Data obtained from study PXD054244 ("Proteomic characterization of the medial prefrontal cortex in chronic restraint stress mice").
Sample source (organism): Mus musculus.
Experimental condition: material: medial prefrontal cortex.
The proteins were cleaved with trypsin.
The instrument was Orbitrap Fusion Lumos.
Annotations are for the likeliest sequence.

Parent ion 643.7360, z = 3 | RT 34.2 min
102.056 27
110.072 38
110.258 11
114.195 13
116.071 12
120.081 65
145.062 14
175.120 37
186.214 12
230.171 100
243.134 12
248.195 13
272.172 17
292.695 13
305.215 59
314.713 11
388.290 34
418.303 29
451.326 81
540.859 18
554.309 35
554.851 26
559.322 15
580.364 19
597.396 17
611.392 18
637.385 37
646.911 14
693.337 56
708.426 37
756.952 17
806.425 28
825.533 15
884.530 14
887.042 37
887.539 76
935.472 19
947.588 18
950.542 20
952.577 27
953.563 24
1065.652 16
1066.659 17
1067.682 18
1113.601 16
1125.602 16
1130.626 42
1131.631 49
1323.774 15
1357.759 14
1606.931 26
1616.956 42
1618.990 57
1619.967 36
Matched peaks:
m/z 451.326: y1+
m/z 580.364: y2+
m/z 637.385: y3+
m/z 708.426: y4+
m/z 950.542: y6+
m/z 418.303: b1+
m/z 554.851: b4++
m/z 611.392: b5++
m/z 646.911: b6++
m/z 102.056: E immonium
m/z 305.215: whole tag
Possible sequences:
1. [TMTpro]-LK[TMTpro]EELAGEK[TMTpro] [confident]
Intensity explained: 24%; Bond coverage: 7 of 8; Organism: Mus musculus; Neutral mass: 1928.186 Da